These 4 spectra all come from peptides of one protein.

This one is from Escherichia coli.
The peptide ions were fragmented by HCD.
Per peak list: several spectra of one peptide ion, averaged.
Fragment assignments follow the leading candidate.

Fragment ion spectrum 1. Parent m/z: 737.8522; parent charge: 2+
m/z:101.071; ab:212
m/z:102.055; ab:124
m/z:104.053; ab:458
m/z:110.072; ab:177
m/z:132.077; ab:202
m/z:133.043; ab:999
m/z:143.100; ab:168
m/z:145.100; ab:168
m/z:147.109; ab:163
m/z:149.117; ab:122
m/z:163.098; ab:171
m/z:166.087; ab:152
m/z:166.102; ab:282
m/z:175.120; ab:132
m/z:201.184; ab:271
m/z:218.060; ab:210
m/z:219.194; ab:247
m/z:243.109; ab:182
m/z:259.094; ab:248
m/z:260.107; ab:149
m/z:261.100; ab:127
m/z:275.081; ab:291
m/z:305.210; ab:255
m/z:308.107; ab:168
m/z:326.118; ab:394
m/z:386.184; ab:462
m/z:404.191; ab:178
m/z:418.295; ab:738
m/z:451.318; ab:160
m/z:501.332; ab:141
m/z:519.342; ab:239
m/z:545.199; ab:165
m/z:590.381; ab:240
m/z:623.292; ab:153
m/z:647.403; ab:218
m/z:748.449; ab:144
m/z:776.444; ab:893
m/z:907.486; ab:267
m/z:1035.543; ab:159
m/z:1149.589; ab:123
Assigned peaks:
166.087	y1 +F
326.118	y2 +C(cam)
418.295	b1 +(itraq8)-L
519.342	b2 +T
590.381	b3 +A
647.403	b4 +G
776.444	b5 +E
907.486	b6 +M
1035.543	b7 +Q
1149.589	b9 +GG
308.107	y2-H2O
501.332	b2-H2O
748.449	a5
243.109	int. QGG
275.081	int. GGC(cam)
101.071	imm. Q
102.055	imm. E
104.053	imm. M
133.043	imm. C(cam)
305.210	whole tag
Peptide: (itraq8)-LTAGEMQGGC(cam)F
Assignment confidence: 0.99

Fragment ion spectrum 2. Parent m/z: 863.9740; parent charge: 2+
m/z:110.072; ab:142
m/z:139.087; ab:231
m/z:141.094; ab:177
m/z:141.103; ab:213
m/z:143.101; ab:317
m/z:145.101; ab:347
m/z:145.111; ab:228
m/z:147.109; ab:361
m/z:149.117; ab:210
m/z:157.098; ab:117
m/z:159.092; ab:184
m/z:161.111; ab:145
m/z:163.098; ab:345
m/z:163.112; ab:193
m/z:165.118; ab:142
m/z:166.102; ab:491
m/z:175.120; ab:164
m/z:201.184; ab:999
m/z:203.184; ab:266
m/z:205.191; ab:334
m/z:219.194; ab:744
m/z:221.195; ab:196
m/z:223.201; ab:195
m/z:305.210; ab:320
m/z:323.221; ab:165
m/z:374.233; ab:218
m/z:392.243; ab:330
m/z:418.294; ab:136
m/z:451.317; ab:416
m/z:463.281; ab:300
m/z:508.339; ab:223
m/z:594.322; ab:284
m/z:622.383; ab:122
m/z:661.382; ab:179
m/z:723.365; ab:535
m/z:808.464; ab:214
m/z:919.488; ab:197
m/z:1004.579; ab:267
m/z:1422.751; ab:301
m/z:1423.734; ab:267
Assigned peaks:
451.317	y1 +K(itraq8)
508.339	y2 +G
622.383	y3 +N
808.464	y4 +W
1004.579	y6 +PV
392.243	b1 +(itraq8)-S
463.281	b2 +A
594.322	b3 +M
723.365	b4 +E
919.488	b6 +PV
159.092	imm. W
305.210	whole tag
Peptide: (itraq8)-SAMEPVWNGK(itraq8)
Assignment confidence: 0.99

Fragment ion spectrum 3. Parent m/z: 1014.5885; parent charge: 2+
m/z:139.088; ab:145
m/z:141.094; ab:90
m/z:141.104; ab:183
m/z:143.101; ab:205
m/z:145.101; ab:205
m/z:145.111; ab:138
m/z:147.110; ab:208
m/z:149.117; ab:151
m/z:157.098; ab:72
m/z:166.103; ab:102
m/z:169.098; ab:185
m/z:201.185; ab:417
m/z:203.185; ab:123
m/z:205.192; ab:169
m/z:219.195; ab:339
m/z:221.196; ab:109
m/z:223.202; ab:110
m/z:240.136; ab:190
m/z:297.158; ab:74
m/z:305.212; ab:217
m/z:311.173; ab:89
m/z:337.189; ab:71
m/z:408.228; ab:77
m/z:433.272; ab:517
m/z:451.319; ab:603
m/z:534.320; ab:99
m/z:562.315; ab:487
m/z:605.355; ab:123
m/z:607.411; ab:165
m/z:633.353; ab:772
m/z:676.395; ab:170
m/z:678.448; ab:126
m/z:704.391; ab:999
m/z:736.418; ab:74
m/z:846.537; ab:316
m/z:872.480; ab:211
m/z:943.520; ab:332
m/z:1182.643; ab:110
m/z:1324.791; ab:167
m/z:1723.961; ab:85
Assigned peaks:
451.319	y1 +K(itraq8)
607.411	y3 +GV
678.448	y4 +A
846.537	y6 +PA
1324.791	y12
433.272	b1 +(itraq8)-Q
562.315	b2 +E
633.353	b3 +A
704.391	b4 +A
872.480	b6 +PA
943.520	b7 +A
1182.643	b10 +APA
534.320	a2
605.355	a3
676.395	a4
141.104	int. AP-CO
157.098	int. GV
169.098	int. AP
240.136	int. AAP
297.158	int. PAAG
311.173	int. AAPA
337.189	int. APAP
408.228	int. PAAAP
305.212	whole tag
Peptide: (itraq8)-QEAAPAAAPAPAAGVK(itraq8)
Assignment confidence: 0.99

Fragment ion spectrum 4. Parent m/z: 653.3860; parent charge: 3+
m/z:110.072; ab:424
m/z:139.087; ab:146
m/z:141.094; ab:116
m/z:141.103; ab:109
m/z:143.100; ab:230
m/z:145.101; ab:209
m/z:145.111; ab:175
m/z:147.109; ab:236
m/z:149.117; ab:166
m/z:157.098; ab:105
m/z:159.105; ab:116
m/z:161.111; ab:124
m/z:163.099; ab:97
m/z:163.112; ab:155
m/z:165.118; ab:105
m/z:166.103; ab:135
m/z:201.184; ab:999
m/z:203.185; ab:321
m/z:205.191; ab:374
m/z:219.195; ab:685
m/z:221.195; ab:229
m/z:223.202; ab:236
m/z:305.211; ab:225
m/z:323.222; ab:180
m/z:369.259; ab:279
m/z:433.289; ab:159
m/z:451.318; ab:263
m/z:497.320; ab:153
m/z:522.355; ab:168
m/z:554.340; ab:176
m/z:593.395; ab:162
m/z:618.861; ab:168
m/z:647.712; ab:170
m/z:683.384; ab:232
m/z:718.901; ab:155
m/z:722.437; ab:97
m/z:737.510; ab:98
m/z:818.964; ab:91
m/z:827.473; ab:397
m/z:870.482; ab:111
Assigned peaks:
451.318	y1 +K(itraq8)
522.355	y2 +A
593.395	y3 +A
722.437	y4 +E
737.510	b1 +(itraq8)-K(itraq8)
369.259	b1^2
433.289	b2^2 +Q
497.320	b3^2 +Q
554.340	b4^2 +N
618.861	b5^2 +E
683.384	b6^2 +E
718.901	b7^2 +A
647.712	p-NH3^3
305.211	whole tag
Peptide: (itraq8)-K(itraq8)QQNEEAAK(itraq8)
Assignment confidence: 0.99

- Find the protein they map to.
  Dihydrolipoyllysine-residue acetyltransferase component of pyruvate dehydrogenase complex (aceF, P06959).

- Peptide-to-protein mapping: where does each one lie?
  QEAAPAAAPAPAAGVK (192-207), KQQNEEAAK (442-450), LTAGEMQGGCF (538-548), SAMEPVWNGK (578-587).

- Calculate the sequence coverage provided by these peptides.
  46 of 630 residues covered (7%).